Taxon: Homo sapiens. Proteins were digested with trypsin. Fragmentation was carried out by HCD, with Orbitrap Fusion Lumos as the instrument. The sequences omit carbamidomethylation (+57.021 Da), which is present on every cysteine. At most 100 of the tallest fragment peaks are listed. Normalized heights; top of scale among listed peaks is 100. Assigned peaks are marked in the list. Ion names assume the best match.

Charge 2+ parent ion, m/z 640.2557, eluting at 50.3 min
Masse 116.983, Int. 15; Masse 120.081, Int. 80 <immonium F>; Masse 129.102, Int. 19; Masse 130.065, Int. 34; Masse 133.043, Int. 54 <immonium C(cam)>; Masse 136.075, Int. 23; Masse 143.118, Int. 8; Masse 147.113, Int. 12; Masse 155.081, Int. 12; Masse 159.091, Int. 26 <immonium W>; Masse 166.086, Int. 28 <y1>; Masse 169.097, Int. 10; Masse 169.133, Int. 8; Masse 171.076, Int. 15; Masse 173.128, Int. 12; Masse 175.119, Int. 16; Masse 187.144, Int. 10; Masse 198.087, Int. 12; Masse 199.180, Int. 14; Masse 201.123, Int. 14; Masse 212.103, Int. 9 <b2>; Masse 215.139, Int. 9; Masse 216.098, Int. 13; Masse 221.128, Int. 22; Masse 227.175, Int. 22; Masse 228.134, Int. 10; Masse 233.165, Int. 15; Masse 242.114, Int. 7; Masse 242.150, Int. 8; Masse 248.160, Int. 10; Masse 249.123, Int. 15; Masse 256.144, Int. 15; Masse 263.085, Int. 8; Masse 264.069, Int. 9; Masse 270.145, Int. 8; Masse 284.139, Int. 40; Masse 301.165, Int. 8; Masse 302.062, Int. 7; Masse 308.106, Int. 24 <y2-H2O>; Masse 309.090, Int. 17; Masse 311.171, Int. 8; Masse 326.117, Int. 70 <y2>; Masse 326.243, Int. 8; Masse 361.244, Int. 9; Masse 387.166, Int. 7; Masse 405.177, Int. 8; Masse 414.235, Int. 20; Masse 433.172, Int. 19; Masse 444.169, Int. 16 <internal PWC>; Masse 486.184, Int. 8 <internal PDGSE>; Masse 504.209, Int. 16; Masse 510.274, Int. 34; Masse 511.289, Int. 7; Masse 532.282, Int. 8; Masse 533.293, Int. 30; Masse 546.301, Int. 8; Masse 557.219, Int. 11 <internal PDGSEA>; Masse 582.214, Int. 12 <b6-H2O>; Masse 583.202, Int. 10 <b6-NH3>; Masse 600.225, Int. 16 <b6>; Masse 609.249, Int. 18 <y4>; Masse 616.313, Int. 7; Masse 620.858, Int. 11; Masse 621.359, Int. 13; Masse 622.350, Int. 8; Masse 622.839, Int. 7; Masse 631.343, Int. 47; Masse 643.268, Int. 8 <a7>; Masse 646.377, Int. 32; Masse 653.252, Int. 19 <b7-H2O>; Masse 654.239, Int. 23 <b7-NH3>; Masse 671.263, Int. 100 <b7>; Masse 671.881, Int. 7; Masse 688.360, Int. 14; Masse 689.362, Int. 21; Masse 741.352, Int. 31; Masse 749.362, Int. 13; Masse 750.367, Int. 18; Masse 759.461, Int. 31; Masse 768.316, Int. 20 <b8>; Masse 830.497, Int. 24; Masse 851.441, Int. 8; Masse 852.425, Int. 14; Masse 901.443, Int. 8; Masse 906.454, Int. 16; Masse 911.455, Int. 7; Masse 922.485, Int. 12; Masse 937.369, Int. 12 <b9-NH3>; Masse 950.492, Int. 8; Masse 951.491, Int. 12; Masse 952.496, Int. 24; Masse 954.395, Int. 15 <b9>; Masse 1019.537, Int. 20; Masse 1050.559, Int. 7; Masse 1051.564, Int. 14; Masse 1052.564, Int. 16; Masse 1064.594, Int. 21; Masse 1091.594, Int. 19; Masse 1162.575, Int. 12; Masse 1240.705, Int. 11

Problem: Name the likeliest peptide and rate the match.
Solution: NPDGSEAPWCF (confident, 99%)

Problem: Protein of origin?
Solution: Hepatocyte growth factor-like protein (MST1, P26927), residues 334 to 344.

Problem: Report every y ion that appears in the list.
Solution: y1, y2 and y4.